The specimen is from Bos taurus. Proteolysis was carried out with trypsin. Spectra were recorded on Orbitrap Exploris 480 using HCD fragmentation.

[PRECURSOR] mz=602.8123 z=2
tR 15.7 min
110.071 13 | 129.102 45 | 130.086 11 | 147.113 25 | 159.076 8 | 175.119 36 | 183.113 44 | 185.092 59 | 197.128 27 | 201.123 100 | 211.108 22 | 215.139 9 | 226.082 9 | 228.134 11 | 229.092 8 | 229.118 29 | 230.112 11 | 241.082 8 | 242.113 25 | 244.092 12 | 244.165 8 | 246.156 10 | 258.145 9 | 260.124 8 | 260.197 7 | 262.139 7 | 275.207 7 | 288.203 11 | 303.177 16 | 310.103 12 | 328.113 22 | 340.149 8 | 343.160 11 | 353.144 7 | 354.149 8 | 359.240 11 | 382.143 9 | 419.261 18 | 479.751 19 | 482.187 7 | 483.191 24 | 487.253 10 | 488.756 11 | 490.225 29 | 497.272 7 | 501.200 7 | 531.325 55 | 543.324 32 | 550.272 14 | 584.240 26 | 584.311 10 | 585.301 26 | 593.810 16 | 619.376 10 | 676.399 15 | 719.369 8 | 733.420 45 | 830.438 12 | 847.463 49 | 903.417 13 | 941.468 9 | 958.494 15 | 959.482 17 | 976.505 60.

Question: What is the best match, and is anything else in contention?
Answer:
* EVENGGSLGSKK: confident, 99%

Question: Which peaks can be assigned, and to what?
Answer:
| m/z | ion |
|---|---|
| 147.11 | y1 |
| 275.21 | y2 |
| 419.26 | y4 |
| 619.38 | y6 |
| 676.40 | y7 |
| 733.42 | y8 |
| 847.46 | y9 |
| 976.51 | y10 |
| 488.76 | y10^2 |
| 229.12 | b2 |
| 129.10 | y1-18 |
| 130.09 | y1-17 |
| 830.44 | y9-17 |
| 958.49 | y10-18 |
| 959.48 | y10-17 |
| 479.75 | y10-18^2 |
| 211.11 | b2-18 |
| 340.15 | b3-18 |
| 201.12 | a2 |
| 593.81 | prec-18^2 |
| 229.09 | NGG internal |
| 258.15 | GSL internal |
| 343.16 | VEN internal |

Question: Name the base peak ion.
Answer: m/z 201.123 corresponds to a2, i.e. the first 2 residues (EV), charge 1+, minus CO.

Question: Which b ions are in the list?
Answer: b2.

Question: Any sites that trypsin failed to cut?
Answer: The enzyme failed to cut after K11, giving a count of 1.

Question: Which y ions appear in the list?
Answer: y1, y2, y4, y6, y7, y8, y9 and y10.